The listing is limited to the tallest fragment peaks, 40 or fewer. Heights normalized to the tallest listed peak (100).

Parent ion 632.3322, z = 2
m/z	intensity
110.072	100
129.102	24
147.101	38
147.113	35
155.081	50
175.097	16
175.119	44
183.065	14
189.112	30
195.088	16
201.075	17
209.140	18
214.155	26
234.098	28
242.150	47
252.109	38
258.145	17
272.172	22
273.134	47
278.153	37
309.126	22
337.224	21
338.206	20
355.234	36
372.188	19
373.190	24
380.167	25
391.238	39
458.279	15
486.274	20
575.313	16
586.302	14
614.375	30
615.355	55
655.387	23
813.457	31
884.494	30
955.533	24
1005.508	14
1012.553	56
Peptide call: GGHGAASAPQAALR (confident)
PTMs: none | Formula: C52H86N20O17 | Share of listed intensity explained: 37% | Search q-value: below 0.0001 | From protein: Protein kinase domain-containing protein (CHLRE_03g164250v5, A0A2K3DWM0) | Protein's organism: Chlamydomonas reinhardtii | Observed mass: 1262.650 Da | Order taken from the database: S7-A8, P9-L13
Peak labels:
175.119: y1 +R
655.387: y6
813.457: y8 +SA
884.494: y9 +A
955.533: y10 +A
1012.553: y11 +G
575.313: y12++ +H
252.109: b3 +GGH
309.126: b4 +G
380.167: b5 +A
234.098: b3-H2O
110.072: Imm-H

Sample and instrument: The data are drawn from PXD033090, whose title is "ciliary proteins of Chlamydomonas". The sample was taken from Chlamydomonas reinhardtii. Experimental condition: strain: 21gr (CC-1690, mt+); genotype: wild type; material: cilia. The enzyme used for digestion was trypsin. Acquired on Q Exactive HF with HCD.